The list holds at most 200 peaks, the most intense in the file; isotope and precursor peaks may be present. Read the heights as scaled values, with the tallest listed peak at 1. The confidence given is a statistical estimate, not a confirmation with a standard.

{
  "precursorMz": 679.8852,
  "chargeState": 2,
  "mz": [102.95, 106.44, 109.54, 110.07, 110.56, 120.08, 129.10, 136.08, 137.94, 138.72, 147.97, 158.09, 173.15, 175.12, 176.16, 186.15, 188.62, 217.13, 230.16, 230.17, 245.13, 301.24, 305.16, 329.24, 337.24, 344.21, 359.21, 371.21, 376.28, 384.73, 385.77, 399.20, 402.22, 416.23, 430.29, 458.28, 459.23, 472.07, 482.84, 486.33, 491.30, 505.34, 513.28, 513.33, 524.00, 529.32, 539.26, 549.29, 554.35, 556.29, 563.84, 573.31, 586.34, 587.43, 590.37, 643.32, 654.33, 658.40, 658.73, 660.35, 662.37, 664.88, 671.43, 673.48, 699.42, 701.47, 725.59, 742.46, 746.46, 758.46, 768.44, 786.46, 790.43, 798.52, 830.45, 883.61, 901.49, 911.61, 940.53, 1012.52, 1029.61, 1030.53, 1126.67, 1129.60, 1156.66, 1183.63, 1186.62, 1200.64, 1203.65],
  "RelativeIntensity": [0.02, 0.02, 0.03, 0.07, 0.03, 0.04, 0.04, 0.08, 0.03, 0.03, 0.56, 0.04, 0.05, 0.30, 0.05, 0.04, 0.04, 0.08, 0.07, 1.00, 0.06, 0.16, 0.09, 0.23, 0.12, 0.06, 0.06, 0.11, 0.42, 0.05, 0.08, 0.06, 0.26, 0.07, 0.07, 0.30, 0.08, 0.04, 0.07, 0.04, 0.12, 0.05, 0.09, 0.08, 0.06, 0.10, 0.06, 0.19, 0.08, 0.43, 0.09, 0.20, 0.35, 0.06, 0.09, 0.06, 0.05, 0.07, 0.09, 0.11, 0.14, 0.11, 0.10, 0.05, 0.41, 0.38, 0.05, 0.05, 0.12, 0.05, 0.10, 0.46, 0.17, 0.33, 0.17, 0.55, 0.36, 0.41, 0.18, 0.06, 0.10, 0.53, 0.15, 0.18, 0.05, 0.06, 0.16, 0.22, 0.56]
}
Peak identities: whole tag (230.17) | y10 (1030.53) | b6 (786.46) | y5-NH3 (556.29) | b5 (699.42) | y9 (901.49) | b4 (586.34) | y1 (175.12) | b2 (458.28) | y3-NH3 (402.22) | b1 (329.24) | y5 (573.31) | b8 (940.53) | y8 (830.45) | a1 (301.24) | y6 (660.35) | a5 (671.43) | b3 (529.32) | b6-H2O (768.44) | y2-NH3 (305.16) | y4-NH3 (459.23) | a2 (430.29) | y10-H2O (1012.52) | y6-NH3 (643.32) | internal-PGPF (399.20) | a6 (758.46) | y1-NH3 (158.09) | F immonium (120.08)
What it could be:
- (tmt)-VEAGLSPGPFR (99%)
Modifications: a TMT 6/10/11-plex tag on the N-terminus | Molecular formula: C59[13C]4H100N15[15N]O17 | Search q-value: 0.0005 | Protein: MMS19 nucleotide excision repair protein (MMS19, A0A8I3Q3W9) | Residues: 977-987 | Taxon: Canis lupus | Precursor neutral mass: 1357.756 Da | Residues the ladder does not order: P7-G8, P9-F10

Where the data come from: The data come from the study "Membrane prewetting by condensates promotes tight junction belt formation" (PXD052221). The sample was obtained from Canis lupus familiaris. Experimental condition: strain: MDCK-II. The peptides result from digestion with trypsin. Recorded on Orbitrap Fusion Lumos.